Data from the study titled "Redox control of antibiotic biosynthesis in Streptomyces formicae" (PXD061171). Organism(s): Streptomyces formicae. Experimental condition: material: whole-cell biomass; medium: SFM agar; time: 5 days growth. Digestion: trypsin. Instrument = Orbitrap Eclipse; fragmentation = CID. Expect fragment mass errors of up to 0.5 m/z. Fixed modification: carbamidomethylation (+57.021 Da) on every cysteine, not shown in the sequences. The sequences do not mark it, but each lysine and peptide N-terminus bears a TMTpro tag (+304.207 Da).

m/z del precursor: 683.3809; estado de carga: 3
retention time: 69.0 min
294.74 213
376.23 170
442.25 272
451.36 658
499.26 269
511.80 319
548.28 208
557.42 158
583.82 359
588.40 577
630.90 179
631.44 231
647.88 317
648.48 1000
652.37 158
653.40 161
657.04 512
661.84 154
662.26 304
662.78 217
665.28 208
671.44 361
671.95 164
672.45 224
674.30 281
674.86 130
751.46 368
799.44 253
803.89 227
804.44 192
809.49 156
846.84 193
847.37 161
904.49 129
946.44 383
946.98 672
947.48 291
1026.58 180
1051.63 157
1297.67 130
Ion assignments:
294.74  y2++
376.23  a1 or y3++
451.36  y1
511.80  y6++
548.28  b8-H2O++
557.42  b8++
583.82  b9-H2O++
588.40  y2
648.48  y9++
652.37  b3
751.46  y3
799.44  b12++
1026.58  b7
1297.67  b10
Putative IDs: {"VFTTGTDSALYHK": "99%"}
Formula: C81[13C]14H148N18[15N]4O27
Calculated mass: 2047.1235 Da
Precursor mass error: -1.3 ppm
Matched intensity: 42%
Bond coverage: 7 of 12
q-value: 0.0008
Precursor neutral mass: 2047.121 Da
Cleavage: one end was not made by the enzyme